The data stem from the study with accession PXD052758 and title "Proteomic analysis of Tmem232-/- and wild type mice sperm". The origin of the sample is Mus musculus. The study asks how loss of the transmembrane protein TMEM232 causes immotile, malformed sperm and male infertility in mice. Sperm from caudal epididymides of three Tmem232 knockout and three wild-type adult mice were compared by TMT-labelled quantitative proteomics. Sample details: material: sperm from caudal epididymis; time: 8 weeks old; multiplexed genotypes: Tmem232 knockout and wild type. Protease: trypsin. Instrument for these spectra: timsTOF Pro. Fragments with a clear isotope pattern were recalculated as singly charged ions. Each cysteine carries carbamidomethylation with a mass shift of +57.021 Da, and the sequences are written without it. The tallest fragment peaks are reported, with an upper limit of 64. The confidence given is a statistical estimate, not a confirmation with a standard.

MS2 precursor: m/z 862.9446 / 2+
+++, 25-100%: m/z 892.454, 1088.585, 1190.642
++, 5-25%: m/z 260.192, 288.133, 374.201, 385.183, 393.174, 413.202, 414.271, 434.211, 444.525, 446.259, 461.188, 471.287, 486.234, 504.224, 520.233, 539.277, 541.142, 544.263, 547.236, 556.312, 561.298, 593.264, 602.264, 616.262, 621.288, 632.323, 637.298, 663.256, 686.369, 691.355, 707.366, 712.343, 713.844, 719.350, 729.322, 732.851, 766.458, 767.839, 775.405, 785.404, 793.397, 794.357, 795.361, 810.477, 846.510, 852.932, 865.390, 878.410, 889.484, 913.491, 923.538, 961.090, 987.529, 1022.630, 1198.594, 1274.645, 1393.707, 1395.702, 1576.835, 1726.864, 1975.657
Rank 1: MLSGFTPVVSSTEELK
Certainty: fairly confident, 90%
Modified residues: none | Share of listed intensity explained: 26% | Neutral mass: 1723.875 Da | Order not fixed by the main ion series: M1-S3, G4-T6, P7-V8, S10-E14, L15-K16
Identified fragments:
260.192,y2+
393.174,int SGFT
637.298,b6+
793.397,y7+
892.454,y8+
1088.585,y10+
1393.707,y13+
1576.835,y15-NH3+